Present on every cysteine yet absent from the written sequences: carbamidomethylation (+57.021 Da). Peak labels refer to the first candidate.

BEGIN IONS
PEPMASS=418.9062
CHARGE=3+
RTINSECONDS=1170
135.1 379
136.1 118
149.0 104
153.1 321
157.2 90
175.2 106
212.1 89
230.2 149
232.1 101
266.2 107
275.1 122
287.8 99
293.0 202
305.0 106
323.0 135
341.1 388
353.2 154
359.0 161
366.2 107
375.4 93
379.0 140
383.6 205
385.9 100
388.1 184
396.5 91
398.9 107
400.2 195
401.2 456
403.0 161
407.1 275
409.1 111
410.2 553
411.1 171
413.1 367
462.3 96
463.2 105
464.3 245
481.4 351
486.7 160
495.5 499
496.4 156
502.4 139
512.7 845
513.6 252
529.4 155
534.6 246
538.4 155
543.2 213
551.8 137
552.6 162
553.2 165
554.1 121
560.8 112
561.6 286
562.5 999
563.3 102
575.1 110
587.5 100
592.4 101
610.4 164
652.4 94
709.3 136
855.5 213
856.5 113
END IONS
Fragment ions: 153.1 = y1 +K[+6.0201] | 353.2 = y3 +TV | 481.4 = y4 +Q | 610.4 = y5 +E | 855.5 = y7 +NM | 495.5 = y8^2 +K[+6.0201] | 562.5 = y9^2 +K[+6.0201] | 266.2 = b2 +MK[+6.0201] | 502.4 = b8^2 | 551.8 = b9^2 +V | 135.1 = y1-H2O | 464.3 = y4-NH3 | 413.1 = precursor-H2O^3 | 856.5 = y7 13C
Peptide: MK[+6.0201]K[+6.0201]NMEQTVK[+6.0201] (prob. 99%)
Elemental formula: C33[13C]18H93N15O16S2
Theoretical neutral mass: 1253.6970 Da
Error: -0.2 ppm
Matched intensity: 32%
Stretches of unproven order: N4-M5

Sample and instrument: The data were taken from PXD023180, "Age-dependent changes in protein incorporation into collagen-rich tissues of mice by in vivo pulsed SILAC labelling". The sample was taken from Mus musculus. Sample details: treatment: pulsed SILAC heavy lysine diet. The proteins had been digested by trypsin. Fragmentation used: CID. Fragments were measured at unit resolution, so match them within 0.5 m/z.